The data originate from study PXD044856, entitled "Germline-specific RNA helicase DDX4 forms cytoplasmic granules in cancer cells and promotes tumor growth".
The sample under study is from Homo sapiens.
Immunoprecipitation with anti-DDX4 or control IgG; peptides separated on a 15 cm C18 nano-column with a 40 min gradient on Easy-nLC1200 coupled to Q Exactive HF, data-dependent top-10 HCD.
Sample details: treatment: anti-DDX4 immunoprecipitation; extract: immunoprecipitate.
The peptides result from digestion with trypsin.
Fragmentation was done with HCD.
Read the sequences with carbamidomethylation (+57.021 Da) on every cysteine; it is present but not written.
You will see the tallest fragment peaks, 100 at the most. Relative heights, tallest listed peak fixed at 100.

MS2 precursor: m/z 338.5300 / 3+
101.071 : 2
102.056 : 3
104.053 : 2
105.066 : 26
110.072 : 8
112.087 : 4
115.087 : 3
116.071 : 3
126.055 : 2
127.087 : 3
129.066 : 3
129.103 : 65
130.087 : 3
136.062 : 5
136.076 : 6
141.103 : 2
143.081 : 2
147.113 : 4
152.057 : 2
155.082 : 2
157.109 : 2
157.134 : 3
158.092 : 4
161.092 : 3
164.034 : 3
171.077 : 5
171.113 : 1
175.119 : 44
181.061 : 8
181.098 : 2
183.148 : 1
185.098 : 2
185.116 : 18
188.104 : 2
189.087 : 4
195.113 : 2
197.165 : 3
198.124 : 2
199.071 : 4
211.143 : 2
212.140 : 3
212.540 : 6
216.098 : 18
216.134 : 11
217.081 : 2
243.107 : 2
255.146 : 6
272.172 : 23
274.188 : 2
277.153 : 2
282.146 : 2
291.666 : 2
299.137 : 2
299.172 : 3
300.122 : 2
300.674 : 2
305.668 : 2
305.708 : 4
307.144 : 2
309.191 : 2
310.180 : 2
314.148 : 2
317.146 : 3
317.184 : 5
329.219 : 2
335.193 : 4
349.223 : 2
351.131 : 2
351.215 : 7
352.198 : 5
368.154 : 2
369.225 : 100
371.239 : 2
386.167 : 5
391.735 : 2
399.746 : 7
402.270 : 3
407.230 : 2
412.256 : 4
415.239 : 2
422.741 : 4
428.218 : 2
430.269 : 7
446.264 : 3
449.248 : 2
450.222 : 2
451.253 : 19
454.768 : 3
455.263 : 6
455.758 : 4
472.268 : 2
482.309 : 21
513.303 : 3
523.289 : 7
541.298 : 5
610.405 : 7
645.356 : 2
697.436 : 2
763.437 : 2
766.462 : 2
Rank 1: SQTSKLPPR, probability 99%
Mods: none
Chemical formula: C43H76N14O14
Precursor error: +1.6 ppm
Explained intensity: 56%
Bonds covered: 7 of 8
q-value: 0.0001
Protein: Protein PRRC2C (PRRC2C, Q9Y520)
Location: 1720-1728
Species: Homo sapiens
Observed mass: 1012.568 Da
Fragment annotation: {"369.225": "y3", "175.119": "y1", "272.172": "y2", "482.309": "y4", "216.098": "b2", "185.116": "y3++", "216.134": "internal SK", "430.269": "internal TSKL", "610.405": "y5", "399.746": "y7++", "351.215": "y3-H2O", "455.263": "y8-NH3++", "255.146": "y2-NH3", "386.167": "b4-H2O", "352.198": "y3-NH3", "171.077": "internal TS-H2O", "317.184": "internal TSK", "199.071": "b2-NH3", "112.087": "Imm-R-NH3", "189.087": "internal TS", "305.708": "y5++", "158.092": "y1-NH3", "454.768": "y8-H2O++", "317.146": "b3", "161.092": "internal TS-CO", "299.172": "internal TSK-H2O", "101.071": "Imm-Q", "349.223": "y6++", "299.137": "b3-H2O", "645.356": "b6", "329.219": "internal SKL", "697.436": "y6", "198.124": "internal SK-H2O", "157.109": "y1-H2O", "211.143": "internal LP", "300.122": "b3-NH3", "188.104": "a2", "195.113": "internal PP", "183.148": "internal LP-CO"}